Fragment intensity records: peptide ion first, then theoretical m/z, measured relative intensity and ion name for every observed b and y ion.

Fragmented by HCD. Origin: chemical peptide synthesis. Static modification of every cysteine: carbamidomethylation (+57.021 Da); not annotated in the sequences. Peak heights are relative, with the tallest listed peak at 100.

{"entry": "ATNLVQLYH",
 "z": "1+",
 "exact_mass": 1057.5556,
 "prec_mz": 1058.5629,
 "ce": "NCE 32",
 "ions": [[156.077, 90, "y1"], [287.135, 74, "b3"], [319.140, 66, "y2"], [400.219, 100, "b4"], [432.224, 28, "y3"], [499.287, 45, "b5"], [560.283, 18, "y4"], [627.346, 26, "b6"], [659.351, 13, "y5"], [740.430, 27, "b7"]]}

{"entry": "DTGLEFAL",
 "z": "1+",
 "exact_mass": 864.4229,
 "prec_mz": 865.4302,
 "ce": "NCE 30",
 "ions": [[203.139, 23, "y2"], [217.082, 27, "b2"], [274.103, 97, "b3"], [387.187, 88, "b4"], [516.230, 100, "b5"], [663.298, 43, "b6"], [734.336, 32, "b7"]]}

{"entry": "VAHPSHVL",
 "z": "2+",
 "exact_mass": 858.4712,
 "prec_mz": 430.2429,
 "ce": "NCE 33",
 "ions": [[132.102, 13, "y1"], [171.113, 12, "b2"], [231.170, 22, "y2"], [308.172, 100, "b3"], [315.161, 49, "b6^2"], [345.190, 44, "y6^2"], [364.696, 4, "b7^2"], [368.229, 29, "y3"], [380.709, 9, "y7^2"], [405.224, 3, "b4"], [455.261, 16, "y4"], [492.257, 16, "b5"], [552.314, 86, "y5"], [629.315, 71, "b6"], [689.373, 7, "y6"], [728.384, 3, "b7"], [760.410, 5, "y7"]]}

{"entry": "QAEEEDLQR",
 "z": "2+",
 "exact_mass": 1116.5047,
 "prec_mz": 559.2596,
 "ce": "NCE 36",
 "ions": [[175.119, 55, "y1"], [200.103, 15, "b2"], [303.178, 40, "y2"], [329.146, 7, "b3"], [416.262, 97, "y3"], [531.289, 82, "y4"], [660.331, 86, "y5"], [789.374, 80, "y6"], [918.416, 100, "y7"], [943.400, 2, "b8"], [989.453, 32, "y8"]]}

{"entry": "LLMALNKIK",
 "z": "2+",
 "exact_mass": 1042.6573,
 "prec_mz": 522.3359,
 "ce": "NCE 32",
 "ions": [[147.113, 14, "y1"], [227.175, 57, "b2"], [260.197, 4, "y2"], [343.732, 2, "y6^2"], [358.216, 6, "b3"], [388.292, 5, "y3"], [409.252, 31, "y7^2"], [429.253, 5, "b4"], [465.794, 18, "y8^2"], [502.335, 11, "y4"], [615.419, 20, "y5"], [686.456, 45, "y6"], [784.475, 3, "b7"], [817.496, 100, "y7"], [897.559, 4, "b8"], [930.581, 12, "y8"]]}

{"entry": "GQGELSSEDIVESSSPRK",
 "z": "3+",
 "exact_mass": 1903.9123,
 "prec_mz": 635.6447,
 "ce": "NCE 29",
 "ions": [[147.113, 3, "y1"], [186.087, 36, "b2"], [243.109, 8, "b3"], [331.185, 2, "y6^2"], [372.151, 4, "b4"], [395.706, 4, "y7^2"], [400.267, 7, "y3"], [445.241, 3, "y8^2"], [485.235, 2, "b5"], [487.299, 7, "y4"], [501.783, 2, "y9^2"], [559.296, 3, "y10^2"], [574.331, 10, "y5"], [623.817, 5, "y11^2"], [661.363, 24, "y6"], [667.333, 23, "y12^2"], [710.849, 67, "y13^2"], [767.391, 54, "y14^2"], [790.405, 34, "y7"], [831.913, 11, "y15^2"], [860.423, 100, "y16^2"], [889.474, 28, "y8"], [903.369, 2, "b9"], [1002.558, 6, "y9"], [1016.453, 1, "b10"], [1117.585, 8, "y10"], [1246.627, 3, "y11"], [1333.659, 5, "y12"], [1420.691, 4, "y13"], [1533.776, 1, "y14"]]}

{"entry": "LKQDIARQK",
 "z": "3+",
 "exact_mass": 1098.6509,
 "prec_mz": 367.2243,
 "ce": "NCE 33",
 "ions": [[147.113, 44, "y1"], [242.186, 9, "b2"], [251.658, 7, "y4^2"], [275.171, 4, "y2"], [299.682, 2, "b5^2"], [308.200, 19, "y5^2"], [365.714, 5, "y6^2"], [370.245, 7, "b3"], [413.251, 5, "b7^2"], [429.743, 9, "y7^2"], [431.272, 25, "y3"], [477.280, 2, "b8^2"], [485.272, 73, "b4"], [502.310, 100, "y4"], [598.356, 9, "b5"], [615.394, 41, "y5"], [730.421, 71, "y6"], [858.479, 15, "y7"]]}

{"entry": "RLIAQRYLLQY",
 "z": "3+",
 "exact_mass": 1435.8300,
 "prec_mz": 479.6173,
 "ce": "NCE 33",
 "ions": [[182.081, 56, "y1"], [270.192, 3, "b2"], [310.140, 3, "y2"], [369.740, 28, "b6^2"], [383.277, 4, "b3"], [451.272, 34, "b7^2"], [454.314, 3, "b4"], [507.814, 89, "b8^2"], [564.356, 100, "b9^2"], [582.372, 2, "b5"], [628.385, 66, "b10^2"], [1014.621, 4, "b8"]]}

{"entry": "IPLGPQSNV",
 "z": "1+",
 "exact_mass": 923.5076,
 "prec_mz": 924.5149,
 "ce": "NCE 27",
 "ions": [[211.144, 7, "b2"], [319.161, 1, "y3"], [324.228, 2, "b3"], [381.250, 5, "b4"], [447.220, 2, "y4"], [478.302, 4, "b5"], [544.273, 71, "y5"], [601.294, 75, "y6"], [606.361, 28, "b6"], [693.393, 17, "b7"], [714.378, 19, "y7"], [807.436, 28, "b8"], [811.431, 100, "y8"]]}